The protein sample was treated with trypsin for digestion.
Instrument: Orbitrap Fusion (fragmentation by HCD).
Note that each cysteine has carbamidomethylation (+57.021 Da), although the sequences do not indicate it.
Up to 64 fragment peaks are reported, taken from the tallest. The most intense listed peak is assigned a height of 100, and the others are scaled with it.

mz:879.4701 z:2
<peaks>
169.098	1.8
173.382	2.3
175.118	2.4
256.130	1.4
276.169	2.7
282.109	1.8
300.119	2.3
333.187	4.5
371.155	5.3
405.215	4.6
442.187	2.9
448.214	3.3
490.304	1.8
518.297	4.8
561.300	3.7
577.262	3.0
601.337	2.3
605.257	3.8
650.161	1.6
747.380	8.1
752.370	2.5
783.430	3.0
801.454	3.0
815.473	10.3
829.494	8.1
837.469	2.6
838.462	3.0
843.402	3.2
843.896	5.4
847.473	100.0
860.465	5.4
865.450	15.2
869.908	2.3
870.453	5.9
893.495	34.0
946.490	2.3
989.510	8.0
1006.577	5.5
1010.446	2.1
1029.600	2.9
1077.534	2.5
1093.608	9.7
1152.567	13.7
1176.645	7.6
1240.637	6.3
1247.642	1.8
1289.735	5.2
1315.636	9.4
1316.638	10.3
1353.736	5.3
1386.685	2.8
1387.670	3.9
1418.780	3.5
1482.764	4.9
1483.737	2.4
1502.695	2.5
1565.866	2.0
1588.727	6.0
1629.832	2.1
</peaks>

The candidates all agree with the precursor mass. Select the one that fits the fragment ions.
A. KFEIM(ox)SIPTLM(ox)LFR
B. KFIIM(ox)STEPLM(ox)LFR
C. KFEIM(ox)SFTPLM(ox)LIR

It's A: KFEIM(ox)SIPTLM(ox)LFR.

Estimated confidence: 99%
Fragment matches:
- precursor-64^2+, 847.473
- y7, 893.495
- b7, 865.450
- y9, 1093.608
- y7-64, 829.494
- b10, 1176.645
- y10, 1240.637
- precursor-18^2+, 870.453
- y8, 1006.577
- y11, 1353.736
- y11-64, 1289.735
- y12, 1482.764
- b4, 518.297
- b3, 405.215
- y12-64, 1418.780
- b7-64, 801.454
- b2, 276.169
- b6, 752.370
- y1, 175.118
- b5-64, 601.337
- y13, 1629.832
- a4, 490.304